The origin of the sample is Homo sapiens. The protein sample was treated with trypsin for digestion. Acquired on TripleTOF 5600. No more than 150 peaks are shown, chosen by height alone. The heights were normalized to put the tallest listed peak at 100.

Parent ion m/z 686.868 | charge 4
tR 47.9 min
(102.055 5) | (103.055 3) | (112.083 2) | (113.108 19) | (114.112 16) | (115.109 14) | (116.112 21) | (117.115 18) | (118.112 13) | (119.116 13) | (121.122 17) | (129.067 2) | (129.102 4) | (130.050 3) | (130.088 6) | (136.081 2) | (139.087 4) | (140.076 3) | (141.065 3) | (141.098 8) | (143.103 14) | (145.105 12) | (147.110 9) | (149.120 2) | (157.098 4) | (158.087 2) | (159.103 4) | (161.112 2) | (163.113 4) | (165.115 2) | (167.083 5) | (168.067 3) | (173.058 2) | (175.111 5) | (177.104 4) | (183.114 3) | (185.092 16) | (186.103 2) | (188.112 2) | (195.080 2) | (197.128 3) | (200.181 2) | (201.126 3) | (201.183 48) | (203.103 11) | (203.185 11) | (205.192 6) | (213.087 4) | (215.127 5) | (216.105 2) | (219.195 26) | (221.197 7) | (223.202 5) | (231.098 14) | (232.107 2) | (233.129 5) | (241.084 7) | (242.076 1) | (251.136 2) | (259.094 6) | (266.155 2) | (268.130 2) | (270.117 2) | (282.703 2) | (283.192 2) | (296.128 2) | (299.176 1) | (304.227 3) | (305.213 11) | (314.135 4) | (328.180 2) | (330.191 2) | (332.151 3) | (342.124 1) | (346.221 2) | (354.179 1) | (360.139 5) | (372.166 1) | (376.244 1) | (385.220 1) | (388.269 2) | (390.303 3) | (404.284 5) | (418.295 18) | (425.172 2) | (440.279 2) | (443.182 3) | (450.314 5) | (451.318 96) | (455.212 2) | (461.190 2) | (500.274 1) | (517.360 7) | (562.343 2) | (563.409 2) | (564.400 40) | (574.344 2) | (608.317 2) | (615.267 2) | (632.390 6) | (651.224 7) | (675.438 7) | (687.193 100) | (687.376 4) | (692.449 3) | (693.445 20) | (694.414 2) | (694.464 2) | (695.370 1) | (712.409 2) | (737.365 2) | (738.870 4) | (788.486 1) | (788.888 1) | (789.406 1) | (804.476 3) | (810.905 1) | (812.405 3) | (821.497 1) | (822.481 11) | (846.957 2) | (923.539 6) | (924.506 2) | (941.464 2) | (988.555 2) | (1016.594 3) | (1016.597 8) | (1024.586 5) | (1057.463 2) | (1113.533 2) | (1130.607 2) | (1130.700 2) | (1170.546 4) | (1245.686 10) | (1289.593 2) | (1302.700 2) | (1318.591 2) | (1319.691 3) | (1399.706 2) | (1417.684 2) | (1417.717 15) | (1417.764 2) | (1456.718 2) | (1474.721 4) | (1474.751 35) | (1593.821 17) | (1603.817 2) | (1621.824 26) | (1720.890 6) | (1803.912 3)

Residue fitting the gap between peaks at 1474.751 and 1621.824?
Observed 147.073, residue mass 147.068, matched to phenylalanine (F).

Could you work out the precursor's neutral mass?
Using (m/z − 1.00728) × 4, the mass is 2743.443 Da.

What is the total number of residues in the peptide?
19 amino acid residues.

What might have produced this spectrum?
{"[iTRAQ8plex]-IVDRIDNDGDGFVTTEELK[iTRAQ8plex]": 0.99}

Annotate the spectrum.
y1 at 451.32 | y2 at 564.40 | y2^2+ at 282.70 | y3 at 693.45 | y4 at 822.48 | y5 at 923.54 | y6 at 1024.59 | b1 at 418.30 | b2 at 517.36 | b3 at 632.39 | b4 at 788.49 | b6 at 1016.60 | b8 at 1245.69 | b9 at 1302.70 | b10 at 1417.72 | b11 at 1474.75 | b12 at 1621.82 | b13 at 1720.89 | y3-18 at 675.44 | y4-18 at 804.48 | b10-18 at 1399.71 | b11-18 at 1456.72 | b12-18 at 1603.82 | b14-18 at 1803.91 | a1 at 390.30 | a12 at 1593.82 | TT-18 internal at 185.09 | TT internal at 203.10 | TE-18 internal at 213.09 | TE internal at 231.10 | EE-18 internal at 241.08 | EE internal at 259.09 | TEE internal at 360.14 | DRI internal at 385.22 | TTEE internal at 461.19 | immonium E at 102.06 | intact tag at 305.21 | reporter ion at 113.11 | reporter ion at 114.11 | reporter ion at 115.11 | reporter ion at 116.11 | reporter ion at 117.12 | reporter ion at 118.11 | reporter ion at 119.12 | reporter ion at 121.12